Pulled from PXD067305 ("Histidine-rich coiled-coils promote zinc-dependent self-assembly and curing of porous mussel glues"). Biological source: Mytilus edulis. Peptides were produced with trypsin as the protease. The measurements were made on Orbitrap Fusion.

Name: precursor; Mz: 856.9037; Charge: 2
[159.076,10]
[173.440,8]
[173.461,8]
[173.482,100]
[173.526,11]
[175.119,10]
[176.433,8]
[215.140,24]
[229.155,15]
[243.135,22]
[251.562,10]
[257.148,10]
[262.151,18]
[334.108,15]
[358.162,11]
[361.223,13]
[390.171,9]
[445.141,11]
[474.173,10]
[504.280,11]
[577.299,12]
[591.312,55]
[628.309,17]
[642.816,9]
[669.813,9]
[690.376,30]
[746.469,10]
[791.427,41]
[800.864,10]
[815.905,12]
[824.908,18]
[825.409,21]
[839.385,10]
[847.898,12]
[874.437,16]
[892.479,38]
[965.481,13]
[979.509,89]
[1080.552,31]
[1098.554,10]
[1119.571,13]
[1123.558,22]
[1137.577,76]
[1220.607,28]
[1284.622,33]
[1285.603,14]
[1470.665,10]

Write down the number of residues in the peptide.
16 residues long.

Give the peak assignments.
y1 +R at 175.12, y2 +S at 262.15, y3 +V at 361.22, y4 +E(me) at 504.28, y5 +S at 591.31, y6 +V at 690.38, y7 +T at 791.43, y8 +T at 892.48, y9 +S at 979.51, y10 +T at 1080.55, y11 +G at 1137.58, y12 +M(ox) at 1284.62, y12^2 at 642.82, y14 +DA at 1470.67, b2 +LE at 243.14, b3 +D at 358.16, y11-H2O at 1119.57, y13-NH3^2 at 669.81, a2 at 215.14, prec-CH4SO^2 at 824.91, prec-H2O^2 at 847.90, internal GT at 159.08, internal DAM(ox) at 334.11, prec-CH4SO^2 isotope at 825.41

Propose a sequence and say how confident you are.
LEDAM(ox)GTSTTVSE(me)VSR
Estimated confidence: 0.90

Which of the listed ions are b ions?
b2 and b3.

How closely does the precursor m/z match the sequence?
By calculation the m/z is 856.9040, which means an error of -0.3 ppm.

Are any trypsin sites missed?
No missed sites.